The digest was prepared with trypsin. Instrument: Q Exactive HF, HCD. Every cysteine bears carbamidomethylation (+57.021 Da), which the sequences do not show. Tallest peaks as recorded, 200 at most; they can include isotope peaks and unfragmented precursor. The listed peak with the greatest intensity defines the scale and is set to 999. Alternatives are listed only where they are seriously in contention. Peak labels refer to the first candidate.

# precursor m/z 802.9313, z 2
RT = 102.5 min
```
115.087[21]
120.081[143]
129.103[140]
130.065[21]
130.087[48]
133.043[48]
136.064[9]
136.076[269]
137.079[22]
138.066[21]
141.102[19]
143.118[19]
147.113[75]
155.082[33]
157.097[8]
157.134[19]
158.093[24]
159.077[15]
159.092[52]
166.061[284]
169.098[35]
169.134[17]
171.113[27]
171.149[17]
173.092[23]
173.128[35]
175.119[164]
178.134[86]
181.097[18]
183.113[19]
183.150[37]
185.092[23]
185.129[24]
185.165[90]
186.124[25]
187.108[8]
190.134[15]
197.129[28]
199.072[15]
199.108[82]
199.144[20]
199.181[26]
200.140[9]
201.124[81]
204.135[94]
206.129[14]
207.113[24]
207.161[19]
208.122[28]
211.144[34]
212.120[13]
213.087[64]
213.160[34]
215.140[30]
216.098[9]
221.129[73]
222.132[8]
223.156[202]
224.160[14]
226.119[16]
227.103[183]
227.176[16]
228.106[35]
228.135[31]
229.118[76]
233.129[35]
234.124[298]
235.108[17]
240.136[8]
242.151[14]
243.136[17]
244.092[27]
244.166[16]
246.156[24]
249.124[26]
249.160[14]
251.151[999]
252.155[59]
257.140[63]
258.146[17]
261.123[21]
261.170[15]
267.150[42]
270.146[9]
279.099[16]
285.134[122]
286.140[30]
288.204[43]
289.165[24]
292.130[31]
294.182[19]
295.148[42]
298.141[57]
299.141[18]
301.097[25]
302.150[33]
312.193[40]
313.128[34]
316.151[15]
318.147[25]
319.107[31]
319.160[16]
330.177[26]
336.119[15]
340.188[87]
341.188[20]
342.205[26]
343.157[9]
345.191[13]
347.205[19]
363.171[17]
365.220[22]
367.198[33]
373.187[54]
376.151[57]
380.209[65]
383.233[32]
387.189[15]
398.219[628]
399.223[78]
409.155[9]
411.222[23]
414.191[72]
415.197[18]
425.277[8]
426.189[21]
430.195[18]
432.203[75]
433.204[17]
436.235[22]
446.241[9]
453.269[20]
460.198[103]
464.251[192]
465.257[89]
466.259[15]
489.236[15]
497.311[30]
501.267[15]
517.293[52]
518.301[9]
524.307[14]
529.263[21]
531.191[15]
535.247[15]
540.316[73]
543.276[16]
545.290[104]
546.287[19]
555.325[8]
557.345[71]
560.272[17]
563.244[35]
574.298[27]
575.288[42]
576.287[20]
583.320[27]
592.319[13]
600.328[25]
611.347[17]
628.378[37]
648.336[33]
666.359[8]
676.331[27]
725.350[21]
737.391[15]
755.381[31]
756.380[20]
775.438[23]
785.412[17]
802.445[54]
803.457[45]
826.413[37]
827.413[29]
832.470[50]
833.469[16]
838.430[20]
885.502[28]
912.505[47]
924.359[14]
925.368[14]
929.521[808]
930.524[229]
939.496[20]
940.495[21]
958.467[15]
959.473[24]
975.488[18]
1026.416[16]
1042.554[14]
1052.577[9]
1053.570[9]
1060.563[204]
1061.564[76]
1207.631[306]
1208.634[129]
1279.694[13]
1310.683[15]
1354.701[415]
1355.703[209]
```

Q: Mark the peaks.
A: immonium F at 120.081, internal AP-CO at 141.102, internal PG at 155.082, y1-NH3+ at 158.093, internal AP at 169.098, internal TA at 173.092, y1+ at 175.119, internal PL-CO at 183.150, internal LT-H2O at 197.129, internal PL at 211.144, internal LT at 215.140, a2+ at 223.156, a2+ iso1 at 224.160, y2+ at 246.156, b2+ at 251.151, b2+ iso1 at 252.155, internal HF-CO at 257.140, internal HF at 285.134, internal HF iso1 at 286.140, internal PLT-H2O at 294.182, internal PGF at 302.150, internal PLT at 312.193, y3-NH3+ at 330.177, y3+ at 347.205, internal PGFA at 373.187, b3-H2O+ at 380.209, b3+ at 398.219, b3+ iso1 at 399.223, internal FFM at 426.189, internal HFF at 432.203, internal HFF iso1 at 433.204, b8++ at 489.236, a4+ at 517.293, a4+ iso1 at 518.301, y5-NH3+ at 540.316, b4+ at 545.290, y5+ at 557.345, internal HFFM at 563.244, y6-NH3+ at 611.347, y6+ at 628.378, a5+ at 648.336, b5+ at 676.331, y8+ at 832.470, y8+ iso1 at 833.469, y9+ at 929.521, y9+ iso1 at 930.524, y10-H2O+ at 1042.554, y10+ at 1060.563, y10+ iso1 at 1061.564, y11+ at 1207.631, y11+ iso1 at 1208.634, y12+ at 1354.701, y12+ iso1 at 1355.703

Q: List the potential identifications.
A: LHFFMPGFAPLTAR (prob. 99%)
Another precursor seems to contribute: TFCGTPDYIAPEIIAYQPYGK, charge 3, m/z 802.06; its peaks: y1+ at 147.113, y2+ at 204.135, b2+ at 249.124, y3+ at 367.198, b3+ at 409.155, y4+ at 464.251, y7+ at 826.413, y8+ at 939.496, y9+ at 1052.577